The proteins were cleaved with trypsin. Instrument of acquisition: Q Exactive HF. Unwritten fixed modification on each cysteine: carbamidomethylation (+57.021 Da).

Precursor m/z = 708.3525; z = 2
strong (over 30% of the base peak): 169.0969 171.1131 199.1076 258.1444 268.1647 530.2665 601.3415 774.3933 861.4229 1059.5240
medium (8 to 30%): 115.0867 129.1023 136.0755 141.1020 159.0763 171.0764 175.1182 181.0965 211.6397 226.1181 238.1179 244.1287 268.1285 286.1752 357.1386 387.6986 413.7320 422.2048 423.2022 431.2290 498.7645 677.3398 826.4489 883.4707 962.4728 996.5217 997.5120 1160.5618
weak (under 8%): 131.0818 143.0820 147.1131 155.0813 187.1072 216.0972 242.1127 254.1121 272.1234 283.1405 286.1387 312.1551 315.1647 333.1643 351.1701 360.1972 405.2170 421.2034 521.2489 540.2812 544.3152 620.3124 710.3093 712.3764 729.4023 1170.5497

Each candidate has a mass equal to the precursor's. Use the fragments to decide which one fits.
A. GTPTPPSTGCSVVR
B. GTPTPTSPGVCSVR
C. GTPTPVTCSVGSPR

Option B. Matched b and y ions: 8 for A, 12 for B and 6 for C.

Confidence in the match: 0.99
Labelled peaks: y1 +R 175.12; y4 +CSV 521.25; y5 +V 620.31; y6 +G 677.34; y7 +P 774.39; y7(2+) 387.70; y8 +S 861.42; y9 +T 962.47; y10 +P 1059.52; y10(2+) 530.27; y11 +T 1160.56; b2 +GT 159.08; y8-H2O(2+) 422.20; b3-H2O 238.12; a2 131.08; internal SPG 242.11; internal PTS-H2O 268.13; internal PTS 286.14